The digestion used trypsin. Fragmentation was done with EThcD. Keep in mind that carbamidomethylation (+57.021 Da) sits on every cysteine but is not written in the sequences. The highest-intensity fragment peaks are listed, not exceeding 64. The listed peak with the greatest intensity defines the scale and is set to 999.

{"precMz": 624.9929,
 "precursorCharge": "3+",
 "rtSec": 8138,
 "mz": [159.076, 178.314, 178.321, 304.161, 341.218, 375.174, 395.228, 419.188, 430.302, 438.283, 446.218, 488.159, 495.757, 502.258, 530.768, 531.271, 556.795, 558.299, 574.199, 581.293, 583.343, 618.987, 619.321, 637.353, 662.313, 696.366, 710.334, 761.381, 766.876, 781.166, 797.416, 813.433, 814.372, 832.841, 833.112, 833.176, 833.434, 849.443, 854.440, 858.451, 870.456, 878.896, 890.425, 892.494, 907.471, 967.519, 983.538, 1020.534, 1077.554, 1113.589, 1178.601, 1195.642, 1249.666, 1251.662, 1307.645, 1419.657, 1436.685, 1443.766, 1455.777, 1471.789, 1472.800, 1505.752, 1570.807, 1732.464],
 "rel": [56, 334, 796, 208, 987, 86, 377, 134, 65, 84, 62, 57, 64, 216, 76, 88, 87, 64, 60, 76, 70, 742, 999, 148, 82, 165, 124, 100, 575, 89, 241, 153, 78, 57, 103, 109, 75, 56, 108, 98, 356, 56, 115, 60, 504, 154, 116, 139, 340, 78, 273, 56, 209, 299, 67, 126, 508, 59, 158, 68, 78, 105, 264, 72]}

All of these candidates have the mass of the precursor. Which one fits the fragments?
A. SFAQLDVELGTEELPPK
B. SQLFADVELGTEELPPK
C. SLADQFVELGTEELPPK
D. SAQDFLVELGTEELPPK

SAQDFLVELGTEELPPK, labeled D. Matched b, y, c and z ions: 21 for A, 21 for B, 21 for C and 26 for D.

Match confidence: high
Assigned peaks: 619.321 is p-H2O^3 iso1, 341.218 is y3, 618.987 is p-H2O^3, 1436.685 is c13, 870.456 is y8, 1077.554 is c10, 1178.601 is c11, 1570.807 is z14, 797.416 is z7, 304.161 is c3, 696.366 is z6, 1455.777 is z13, 967.519 is z9, 813.433 is y7, 1020.534 is c9, 419.188 is c4, 1419.657 is b13, 983.538 is y9, 890.425 is b8, 854.440 is z8, 761.381 is b7, 556.795 is y10^2, 438.283 is z4, 662.313 is b6, 1472.800 is y13 iso1, 583.343 is y5, 1471.789 is y13, 1307.645 is c12, 159.076 is b2